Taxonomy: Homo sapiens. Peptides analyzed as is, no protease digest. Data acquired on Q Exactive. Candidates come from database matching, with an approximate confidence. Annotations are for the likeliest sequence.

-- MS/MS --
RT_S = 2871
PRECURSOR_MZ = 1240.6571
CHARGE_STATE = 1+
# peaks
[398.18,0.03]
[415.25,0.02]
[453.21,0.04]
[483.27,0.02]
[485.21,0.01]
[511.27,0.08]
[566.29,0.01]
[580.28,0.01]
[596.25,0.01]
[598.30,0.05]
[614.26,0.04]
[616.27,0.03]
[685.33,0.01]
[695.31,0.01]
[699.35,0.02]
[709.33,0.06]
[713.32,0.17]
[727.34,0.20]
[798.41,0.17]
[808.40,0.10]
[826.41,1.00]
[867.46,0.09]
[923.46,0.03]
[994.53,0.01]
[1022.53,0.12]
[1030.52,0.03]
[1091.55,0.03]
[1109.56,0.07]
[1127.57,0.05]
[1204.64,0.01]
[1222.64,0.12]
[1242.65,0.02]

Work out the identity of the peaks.
m/z 415.25: y4
m/z 867.46: y8
m/z 1030.52: y9 +Y
m/z 1127.57: y10 +P
m/z 511.27: b4
m/z 598.30: b5 +S
m/z 727.34: b6 +E
m/z 826.41: b7 +V
m/z 923.46: b8 +P
m/z 1022.53: b9 +V
m/z 1109.56: b10 +S
m/z 580.28: b5-H2O
m/z 709.33: b6-H2O
m/z 808.40: b7-H2O
m/z 1091.55: b10-H2O
m/z 483.27: a4
m/z 699.35: a6
m/z 798.41: a7
m/z 994.53: a9
m/z 1222.64: p-H2O
m/z 398.18: int(PYH)
m/z 453.21: int(HSEV)
m/z 485.21: int(PYHS)
m/z 614.26: int(PYHSE)
m/z 713.32: int(PYHSEV)

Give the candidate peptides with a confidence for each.
* IPYHSEVPVSL: 99%

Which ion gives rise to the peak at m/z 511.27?
Identity of m/z 511.27: b4 - the first 4 residues (IPYH), charge 1+.

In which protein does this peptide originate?
Spectrin beta chain, non-erythrocytic 1 (SPTBN1, Q01082), residues 2247 to 2257.